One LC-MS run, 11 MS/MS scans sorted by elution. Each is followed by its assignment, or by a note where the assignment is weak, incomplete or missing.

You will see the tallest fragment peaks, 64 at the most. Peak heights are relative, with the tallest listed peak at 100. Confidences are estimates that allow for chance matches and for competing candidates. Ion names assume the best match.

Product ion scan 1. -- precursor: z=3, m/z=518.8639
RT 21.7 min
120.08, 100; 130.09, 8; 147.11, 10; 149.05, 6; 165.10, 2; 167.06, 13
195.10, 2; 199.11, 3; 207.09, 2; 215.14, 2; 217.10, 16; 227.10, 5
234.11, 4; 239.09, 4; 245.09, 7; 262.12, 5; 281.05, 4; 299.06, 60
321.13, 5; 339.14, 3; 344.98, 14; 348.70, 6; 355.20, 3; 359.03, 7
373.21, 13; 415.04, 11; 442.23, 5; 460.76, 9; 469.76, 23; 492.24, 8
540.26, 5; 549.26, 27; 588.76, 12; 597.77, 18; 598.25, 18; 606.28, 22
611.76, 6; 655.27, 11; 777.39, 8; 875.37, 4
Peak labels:
147.11 → y1
373.21 → y3
339.14 → y5^2
875.37 → y7
262.12 → b2
130.09 → y1-NH3
355.20 → y3-H2O
442.23 → y4-H3PO4
777.39 → y7-H3PO4
598.25 → y11-H3PO4^2
655.27 → y12-H3PO4^2
245.09 → b2-NH3
199.11 → internal PT
227.10 → internal PE
120.08 → imm(F)
Putative peptide: FNGGHS[Phospho]PTHS[Phospho]PEK
Match confidence: 98%
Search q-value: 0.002; Measured neutral mass: 1553.570 Da; Residues whose order the peaks leave open: F1-N2, G3-S6, P7-T8, H9-S10, P11-E12

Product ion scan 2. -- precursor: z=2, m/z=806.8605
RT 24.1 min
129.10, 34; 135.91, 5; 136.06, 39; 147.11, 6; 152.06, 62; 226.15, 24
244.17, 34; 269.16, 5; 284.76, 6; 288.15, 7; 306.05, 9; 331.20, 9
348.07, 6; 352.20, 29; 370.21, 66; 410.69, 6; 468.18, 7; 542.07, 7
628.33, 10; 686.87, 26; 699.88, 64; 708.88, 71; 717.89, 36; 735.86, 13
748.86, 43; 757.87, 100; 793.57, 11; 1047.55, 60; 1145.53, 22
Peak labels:
147.11 → y1
244.17 → y2
331.20 → y3
628.33 → y6
1145.53 → y10
468.18 → b4
129.10 → y1-H2O
226.15 → y2-H2O
1047.55 → y10-H3PO4
269.16 → b3-H2O
370.21 → b4-H3PO4
757.87 → prec-H3PO4^2
Putative peptide: KGTT[Phospho]PPRS[Phospho]PEASPK
Match confidence: 60%
Also possible: KGT[Phospho]TPPRS[Phospho]PEASPK (confidence 30%)
Positional isomers that this scan does not fully resolve.
Measured neutral mass: 1611.706 Da

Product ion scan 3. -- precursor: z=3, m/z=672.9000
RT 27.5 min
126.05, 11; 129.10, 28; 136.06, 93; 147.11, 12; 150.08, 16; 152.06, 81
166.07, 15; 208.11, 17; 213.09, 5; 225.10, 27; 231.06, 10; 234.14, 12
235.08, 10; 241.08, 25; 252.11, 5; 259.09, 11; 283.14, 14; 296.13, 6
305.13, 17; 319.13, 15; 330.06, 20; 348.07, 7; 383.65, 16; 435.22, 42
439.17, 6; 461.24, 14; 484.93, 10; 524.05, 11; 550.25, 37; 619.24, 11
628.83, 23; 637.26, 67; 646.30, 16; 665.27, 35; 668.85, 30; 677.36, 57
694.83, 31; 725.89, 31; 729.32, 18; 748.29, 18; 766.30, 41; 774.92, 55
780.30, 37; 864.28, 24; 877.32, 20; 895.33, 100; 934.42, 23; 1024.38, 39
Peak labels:
147.11 → y1
234.14 → y2
435.22 → y5
550.25 → y6
665.27 → y7
780.30 → y8
895.33 → y9
1024.38 → y10
225.10 → b2
864.28 → b7
129.10 → y1-H2O
877.32 → y9-H2O
439.17 → y9-H2O^2
637.26 → b6-H3PO4
319.13 → b6-H3PO4^2
766.30 → b7-H3PO4
383.65 → b7-H3PO4^2
231.06 → internal DD
241.08 → internal EE-H2O
259.09 → internal EE
Putative peptide: HSLDS[Phospho]DEEEDDDDGGSSK
Match confidence: 95%
Also possible: HS[Phospho]LDSDEEEDDDDGGSSK (confidence 5%)
Positional isomers that this scan does not fully resolve.
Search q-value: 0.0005; Measured neutral mass: 2015.678 Da; Residues whose order the peaks leave open: H1-S2, L3-E7, G14-S16

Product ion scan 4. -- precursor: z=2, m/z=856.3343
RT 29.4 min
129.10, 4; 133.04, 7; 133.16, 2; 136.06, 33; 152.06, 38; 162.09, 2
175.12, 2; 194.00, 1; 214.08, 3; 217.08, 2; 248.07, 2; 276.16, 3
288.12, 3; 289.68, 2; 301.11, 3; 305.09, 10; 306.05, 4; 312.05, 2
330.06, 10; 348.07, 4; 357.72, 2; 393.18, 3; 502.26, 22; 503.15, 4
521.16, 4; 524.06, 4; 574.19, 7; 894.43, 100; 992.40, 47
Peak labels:
175.12 → y1
276.16 → y2
502.26 → y4
992.40 → y8
305.09 → b3
521.16 → b5
894.43 → y8-H3PO4
503.15 → b5-H2O
574.19 → b6-H2O
288.12 → internal SEA
133.04 → imm(C(cam))
Putative peptide: SGC[Carbamidomethyl]SEAQPPES[Phospho]PETR
Match confidence: 90%
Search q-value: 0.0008; Measured neutral mass: 1710.654 Da; Residues whose order the peaks leave open: S1-C3, S4-E5, A6-Q7, P8-S11, P12-E13

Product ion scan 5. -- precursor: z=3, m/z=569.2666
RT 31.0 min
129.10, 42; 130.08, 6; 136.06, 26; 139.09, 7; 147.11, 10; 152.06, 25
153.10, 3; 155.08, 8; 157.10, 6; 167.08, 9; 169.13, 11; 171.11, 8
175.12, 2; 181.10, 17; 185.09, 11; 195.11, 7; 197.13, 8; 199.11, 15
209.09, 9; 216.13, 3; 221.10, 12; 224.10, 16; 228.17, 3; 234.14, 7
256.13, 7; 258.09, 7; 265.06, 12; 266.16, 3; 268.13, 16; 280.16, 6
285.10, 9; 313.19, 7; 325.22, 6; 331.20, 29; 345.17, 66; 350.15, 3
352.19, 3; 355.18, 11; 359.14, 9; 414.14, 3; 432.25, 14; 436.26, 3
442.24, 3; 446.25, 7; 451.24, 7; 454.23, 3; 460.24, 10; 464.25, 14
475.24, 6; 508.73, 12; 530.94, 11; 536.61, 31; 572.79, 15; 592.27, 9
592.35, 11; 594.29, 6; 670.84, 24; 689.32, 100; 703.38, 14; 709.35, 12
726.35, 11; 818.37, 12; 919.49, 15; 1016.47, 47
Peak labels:
147.11 → y1
234.14 → y2
331.20 → y3
432.25 → y4
592.27 → y5
689.32 → y6
345.17 → y6^2
818.37 → y7
1016.47 → y9
508.73 → y9^2
572.79 → y10^2
670.84 → y12^2
265.06 → b2
129.10 → y1-H2O
216.13 → y2-H2O
313.19 → y3-H2O
157.10 → y3-H2O^2
167.08 → b2-H3PO4
268.13 → b3-H3PO4
464.25 → b5-H3PO4
592.35 → b6-H3PO4
919.49 → b9-H3PO4
460.24 → b9-H3PO4^2
536.61 → prec-H3PO4^3
169.13 → internal PV-CO
171.11 → internal PT-CO
181.10 → internal PT-H2O
185.09 → internal PS
197.13 → internal PV
199.11 → internal PT
228.17 → internal VK
258.09 → internal PC[Carbamidomethyl]
325.22 → internal PVK
359.14 → internal PC[Carbamidomethyl]T
Putative peptide: S[Phospho]PTPVKPTEPC[Carbamidomethyl]TPSK
Match confidence: 90%
Also possible: SPT[Phospho]PVKPTEPC[Carbamidomethyl]TPSK (confidence 5%)
Positional isomers that this scan does not fully resolve.
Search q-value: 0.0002; Measured neutral mass: 1704.778 Da; Residues whose order the peaks leave open: S1-P2, P4-V5, P7-T8

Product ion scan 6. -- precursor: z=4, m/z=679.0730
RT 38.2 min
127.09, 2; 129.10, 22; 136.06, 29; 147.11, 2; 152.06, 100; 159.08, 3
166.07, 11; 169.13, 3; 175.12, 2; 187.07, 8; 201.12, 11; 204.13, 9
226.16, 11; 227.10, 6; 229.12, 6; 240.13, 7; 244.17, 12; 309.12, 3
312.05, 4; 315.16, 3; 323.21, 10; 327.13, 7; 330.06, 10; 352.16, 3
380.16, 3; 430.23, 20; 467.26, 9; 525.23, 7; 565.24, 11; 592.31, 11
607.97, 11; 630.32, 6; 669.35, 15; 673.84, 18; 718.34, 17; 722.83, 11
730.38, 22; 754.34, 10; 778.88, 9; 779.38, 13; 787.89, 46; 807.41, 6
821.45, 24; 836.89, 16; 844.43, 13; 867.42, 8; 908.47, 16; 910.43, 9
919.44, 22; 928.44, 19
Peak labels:
147.11 → y1
204.13 → y2
430.23 → y4
919.44 → y8
722.83 → y13^2
779.38 → y14^2
836.89 → y15^2
315.16 → b3
928.44 → b10
129.10 → y1-H2O
821.45 → y8-H3PO4
908.47 → y9-H3PO4
630.32 → y12-H3PO4^2
673.84 → y13-H3PO4^2
730.38 → y14-H3PO4^2
787.89 → y15-H3PO4^2
844.43 → y16-H3PO4^2
240.13 → b2-H2O
910.43 → b10-H2O
159.08 → internal TG
187.07 → internal GE
201.12 → internal LS
226.16 → internal PK
227.10 → internal PE
229.12 → internal LD
323.21 → internal PPK
352.16 → internal DVH
Putative peptide: EKGPTTGEGALDLSDVHSPPKS[Phospho]PEGK
Match confidence: 90%
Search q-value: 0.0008; Measured neutral mass: 2712.263 Da; Residues whose order the peaks leave open: E1-G3, P4-A10, S14-S18, P19-S22, P23-E24

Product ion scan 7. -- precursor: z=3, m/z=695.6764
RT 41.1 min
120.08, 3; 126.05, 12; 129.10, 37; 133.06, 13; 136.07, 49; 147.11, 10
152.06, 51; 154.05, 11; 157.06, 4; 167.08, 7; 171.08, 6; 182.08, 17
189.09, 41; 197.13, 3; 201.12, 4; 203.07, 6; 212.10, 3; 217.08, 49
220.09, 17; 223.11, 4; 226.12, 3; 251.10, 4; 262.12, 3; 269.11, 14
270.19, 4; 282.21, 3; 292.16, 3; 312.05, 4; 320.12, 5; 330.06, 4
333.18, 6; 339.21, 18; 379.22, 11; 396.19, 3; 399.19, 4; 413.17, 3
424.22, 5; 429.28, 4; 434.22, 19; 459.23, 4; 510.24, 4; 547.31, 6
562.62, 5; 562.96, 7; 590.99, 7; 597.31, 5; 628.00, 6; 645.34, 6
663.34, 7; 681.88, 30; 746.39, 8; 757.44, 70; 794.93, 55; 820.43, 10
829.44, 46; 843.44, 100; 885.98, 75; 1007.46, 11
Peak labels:
147.11 → y1
333.18 → y3
434.22 → y4
547.31 → y5
757.44 → y7
379.22 → y7^2
681.88 → y12^2
794.93 → y14^2
217.08 → b2
129.10 → y1-H2O
829.44 → y15-H3PO4^2
885.98 → y16-H3PO4^2
399.19 → b4-H3PO4
189.09 → a2
292.16 → internal KY
413.17 → internal PEGE
Putative peptide: SEIS[Phospho]PEGEKYKPLITGEK
Match confidence: 99%
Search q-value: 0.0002; Measured neutral mass: 2084.007 Da; Residues whose order the peaks leave open: S1-E2, I3-S4, P5-E6, G7-K11, P12-L13, G16-E17

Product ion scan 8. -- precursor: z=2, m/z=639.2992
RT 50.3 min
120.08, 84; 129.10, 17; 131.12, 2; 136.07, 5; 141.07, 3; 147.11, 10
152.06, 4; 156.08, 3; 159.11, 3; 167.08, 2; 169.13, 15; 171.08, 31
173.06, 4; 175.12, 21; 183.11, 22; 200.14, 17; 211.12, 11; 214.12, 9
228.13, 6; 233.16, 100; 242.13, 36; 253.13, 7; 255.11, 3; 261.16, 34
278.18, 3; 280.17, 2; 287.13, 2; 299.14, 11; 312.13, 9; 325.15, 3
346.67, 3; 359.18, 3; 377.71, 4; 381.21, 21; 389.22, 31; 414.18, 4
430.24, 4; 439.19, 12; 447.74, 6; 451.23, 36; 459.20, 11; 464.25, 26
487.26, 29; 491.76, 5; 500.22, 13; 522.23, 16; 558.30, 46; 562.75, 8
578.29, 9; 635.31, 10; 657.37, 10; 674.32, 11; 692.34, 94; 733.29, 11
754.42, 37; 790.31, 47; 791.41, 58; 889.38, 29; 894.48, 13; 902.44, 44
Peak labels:
147.11 → y1
381.21 → y3
733.29 → y6
790.31 → y7
889.38 → y8
261.16 → b2
389.22 → b3
129.10 → y1-H2O
464.25 → y4-H3PO4
578.29 → y5-H3PO4
635.31 → y6-H3PO4
692.34 → y7-H3PO4
346.67 → y7-H3PO4^2
791.41 → y8-H3PO4
500.22 → y9-H2O^2
233.16 → a2
200.14 → internal QV-CO
214.12 → internal VGG
228.13 → internal QV
120.08 → imm(F)
Putative peptide: FLQVGGNT[Phospho]FSK
Match confidence: 85%
Also possible: FLQVGGNTFS[Phospho]K (confidence 15%)
Positional isomers that this scan does not fully resolve.
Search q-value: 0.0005; Measured neutral mass: 1276.584 Da; Residues whose order the peaks leave open: F1-L2, G6-T8, F9-S10

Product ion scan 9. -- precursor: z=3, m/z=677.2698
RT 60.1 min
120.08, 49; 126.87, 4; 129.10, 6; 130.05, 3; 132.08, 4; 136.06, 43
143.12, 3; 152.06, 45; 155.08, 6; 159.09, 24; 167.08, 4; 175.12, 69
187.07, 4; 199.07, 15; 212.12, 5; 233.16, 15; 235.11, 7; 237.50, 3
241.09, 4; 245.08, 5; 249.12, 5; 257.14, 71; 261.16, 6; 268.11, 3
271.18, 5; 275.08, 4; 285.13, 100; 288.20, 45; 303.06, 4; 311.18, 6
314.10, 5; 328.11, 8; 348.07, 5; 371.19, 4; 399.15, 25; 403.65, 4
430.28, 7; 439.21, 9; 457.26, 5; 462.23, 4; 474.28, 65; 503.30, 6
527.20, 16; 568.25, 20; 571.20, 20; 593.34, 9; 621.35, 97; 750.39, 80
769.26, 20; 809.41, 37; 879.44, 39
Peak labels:
175.12 → y1
288.20 → y2
474.28 → y3
621.35 → y4
311.18 → y4^2
750.39 → y5
879.44 → y6
285.13 → b2
439.21 → b4
568.25 → b5
271.18 → y2-NH3
457.26 → y3-NH3
527.20 → b10-H3PO4^2
257.14 → a2
155.08 → internal PG
187.07 → internal GE
245.08 → internal ED
399.15 → internal PGED
571.20 → internal PGEDGD
120.08 → imm(F)
159.09 → imm(W)
Putative peptide: HFPGEDGDT[Phospho]DEEFWIR
Match confidence: 99%
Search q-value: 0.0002; Measured neutral mass: 2028.788 Da; Residues whose order the peaks leave open: H1-F2, P3-G4, D6-D10

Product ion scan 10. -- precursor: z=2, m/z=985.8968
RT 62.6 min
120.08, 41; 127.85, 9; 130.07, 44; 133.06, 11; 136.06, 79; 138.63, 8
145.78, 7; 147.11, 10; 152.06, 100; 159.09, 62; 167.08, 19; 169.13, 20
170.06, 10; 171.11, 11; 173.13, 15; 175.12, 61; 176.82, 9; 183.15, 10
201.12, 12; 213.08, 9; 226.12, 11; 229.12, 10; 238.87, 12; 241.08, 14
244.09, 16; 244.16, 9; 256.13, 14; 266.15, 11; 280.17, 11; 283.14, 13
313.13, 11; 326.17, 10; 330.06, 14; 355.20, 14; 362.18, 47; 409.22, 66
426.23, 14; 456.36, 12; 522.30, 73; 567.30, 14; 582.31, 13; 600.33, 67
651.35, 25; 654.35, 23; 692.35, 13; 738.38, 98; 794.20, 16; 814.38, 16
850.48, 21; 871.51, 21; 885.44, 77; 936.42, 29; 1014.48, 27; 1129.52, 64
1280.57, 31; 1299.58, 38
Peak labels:
175.12 → y1
409.22 → y3
522.30 → y4
651.35 → y5
738.38 → y6
885.44 → y7
1014.48 → y8
1129.52 → y9
1299.58 → y11-H3PO4
313.13 → b3-H2O
173.13 → internal LS-CO
201.12 → internal LS
244.09 → internal NE
120.08 → imm(F)
159.09 → imm(W)
Putative peptide: WSGNES[Phospho]TDEFSELSFR
Match confidence: 50%
Also possible: WSGNEST[Phospho]DEFSELSFR (confidence 45%)
Positional isomers that this scan does not fully resolve.
Measured neutral mass: 1969.779 Da

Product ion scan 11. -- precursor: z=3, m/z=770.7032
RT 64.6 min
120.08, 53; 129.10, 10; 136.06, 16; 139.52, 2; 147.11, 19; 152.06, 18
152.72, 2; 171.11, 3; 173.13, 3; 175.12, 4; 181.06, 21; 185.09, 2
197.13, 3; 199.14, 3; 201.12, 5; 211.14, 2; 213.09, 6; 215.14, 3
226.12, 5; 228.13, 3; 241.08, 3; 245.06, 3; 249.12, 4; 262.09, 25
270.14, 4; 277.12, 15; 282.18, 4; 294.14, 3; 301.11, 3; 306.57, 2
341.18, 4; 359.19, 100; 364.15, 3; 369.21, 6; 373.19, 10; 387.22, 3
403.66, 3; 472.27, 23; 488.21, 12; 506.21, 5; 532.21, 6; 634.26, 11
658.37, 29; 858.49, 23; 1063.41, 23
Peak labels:
147.11 → y1
359.19 → y3
472.27 → y4
658.37 → y6
858.49 → y8
262.09 → b2
506.21 → b4
634.26 → b5
1063.41 → b9
129.10 → y1-H2O
341.18 → y3-H2O
245.06 → b2-NH3
173.13 → internal LS-CO
185.09 → internal PD-CO
201.12 → internal LS
211.14 → internal LP
213.09 → internal PD
249.12 → internal EF-CO
277.12 → internal EF
301.11 → internal QDG
373.19 → internal PFQ
387.22 → internal SISV
488.21 → internal PFQD
120.08 → imm(F)
Putative peptide: NM[Oxidation]PFQDGQEFELSISVLPDK
Match confidence: 90%
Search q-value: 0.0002; Measured neutral mass: 2309.088 Da; Residues whose order the peaks leave open: N1-M2, P3-F4, D6-E9, F10-L12, S13-I14, S15-V16, P18-D19

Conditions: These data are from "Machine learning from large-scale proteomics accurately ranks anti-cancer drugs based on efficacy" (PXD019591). This one is from Homo sapiens. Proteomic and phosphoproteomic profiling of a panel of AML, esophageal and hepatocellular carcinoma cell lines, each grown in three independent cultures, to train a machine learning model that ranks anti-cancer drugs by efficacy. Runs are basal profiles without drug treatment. Conditions of this sample: material: cancer cell line. Digestion of the proteins employed trypsin. Acquired on Q Exactive Plus.